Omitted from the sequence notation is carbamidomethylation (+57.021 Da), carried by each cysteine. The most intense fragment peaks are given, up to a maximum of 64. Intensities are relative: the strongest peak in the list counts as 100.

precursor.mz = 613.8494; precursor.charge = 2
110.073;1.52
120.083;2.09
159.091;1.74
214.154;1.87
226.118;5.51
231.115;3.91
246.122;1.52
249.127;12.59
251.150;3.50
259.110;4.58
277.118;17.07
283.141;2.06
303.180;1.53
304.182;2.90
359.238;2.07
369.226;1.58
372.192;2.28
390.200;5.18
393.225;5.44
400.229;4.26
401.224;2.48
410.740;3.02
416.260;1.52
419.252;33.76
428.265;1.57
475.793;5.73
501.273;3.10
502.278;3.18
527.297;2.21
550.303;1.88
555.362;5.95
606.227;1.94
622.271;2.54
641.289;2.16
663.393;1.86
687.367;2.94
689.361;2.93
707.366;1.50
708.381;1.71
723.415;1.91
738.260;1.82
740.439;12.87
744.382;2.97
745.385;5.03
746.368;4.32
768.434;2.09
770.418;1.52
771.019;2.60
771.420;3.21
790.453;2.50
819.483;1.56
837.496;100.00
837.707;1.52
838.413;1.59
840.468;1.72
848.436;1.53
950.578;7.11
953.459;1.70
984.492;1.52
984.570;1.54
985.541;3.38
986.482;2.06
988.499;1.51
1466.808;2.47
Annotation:
y3: 359.24
y5: 555.36
y7: 740.44
y8: 837.50
y8(2+): 419.25
y9: 950.58
y9(2+): 475.79
b2: 277.12
b3: 390.20
y7-NH3: 723.42
y8-NH3(2+): 410.74
b2-H2O: 259.11
b3-H2O: 372.19
a2: 249.13
int PQ: 226.12
int PQG: 283.14
imm. F: 120.08
ID: EFLPQGPVAIR - high, 99%
Mods: none
Calculated monoisotopic mass: 1225.6819 Da
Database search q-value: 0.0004

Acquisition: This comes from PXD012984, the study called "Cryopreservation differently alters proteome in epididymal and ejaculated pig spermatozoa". The analysed material came from Sus scrofa domesticus. Experimental condition: material: spermatozoa. Peptides were produced with trypsin as the protease. The peptides were measured on TripleTOF 5600.